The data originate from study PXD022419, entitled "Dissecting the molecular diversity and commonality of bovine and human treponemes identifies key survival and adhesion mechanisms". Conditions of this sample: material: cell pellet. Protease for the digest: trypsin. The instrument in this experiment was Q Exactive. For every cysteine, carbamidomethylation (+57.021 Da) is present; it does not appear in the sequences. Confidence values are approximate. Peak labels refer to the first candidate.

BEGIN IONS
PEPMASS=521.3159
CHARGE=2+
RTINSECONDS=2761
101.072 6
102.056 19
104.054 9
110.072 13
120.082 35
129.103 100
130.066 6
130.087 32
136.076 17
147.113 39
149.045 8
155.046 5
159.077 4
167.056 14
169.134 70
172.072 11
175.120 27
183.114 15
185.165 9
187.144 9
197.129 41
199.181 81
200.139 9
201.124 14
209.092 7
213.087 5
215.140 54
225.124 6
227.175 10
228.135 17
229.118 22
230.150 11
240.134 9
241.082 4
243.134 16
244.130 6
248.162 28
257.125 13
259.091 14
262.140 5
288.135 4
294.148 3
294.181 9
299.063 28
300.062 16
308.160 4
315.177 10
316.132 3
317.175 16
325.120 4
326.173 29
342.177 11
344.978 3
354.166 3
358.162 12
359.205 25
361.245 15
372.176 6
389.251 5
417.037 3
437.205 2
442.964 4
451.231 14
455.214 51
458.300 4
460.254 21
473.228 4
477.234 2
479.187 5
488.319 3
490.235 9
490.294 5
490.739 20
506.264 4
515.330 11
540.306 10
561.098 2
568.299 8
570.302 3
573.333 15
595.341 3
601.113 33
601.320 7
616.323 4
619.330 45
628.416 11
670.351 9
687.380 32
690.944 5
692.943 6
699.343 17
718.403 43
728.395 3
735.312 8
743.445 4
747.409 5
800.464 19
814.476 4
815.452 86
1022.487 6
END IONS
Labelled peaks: 147.113 -> y1; 248.162 -> y2; 361.245 -> y3; 619.330 -> y5; 718.403 -> y6; 815.452 -> y7; 227.175 -> b2; 129.103 -> y1-H2O; 130.087 -> y1-NH3; 230.150 -> y2-H2O; 601.320 -> y5-H2O; 199.181 -> a2; 308.160 -> internal PVE-H2O; 326.173 -> internal PVE; 354.166 -> internal EEL-H2O; 358.162 -> internal VEE; 372.176 -> internal EEL; 455.214 -> internal PVEE; 473.228 -> internal EELT; 568.299 -> internal PVEEL; 102.056 -> immonium E
Possible sequences:
* IIPVEELTK, near certain
Modifications: none
Molecular formula: C48H84N10O15
Intensity explained: 40%
Bonds covered: 6 of 8
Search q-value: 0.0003
Source protein: Methyl-accepting chemotaxis protein (FUT82_01155, A0AAE6IRK4)
Precursor neutral mass: 1040.617 Da
Apparently also in the isolation window: ELLNLTPSR [z=2] - 175.120 -> y1; 243.134 -> b2; 359.205 -> y3; 460.254 -> y4; 573.333 -> y5; 687.380 -> y6; 800.464 -> y7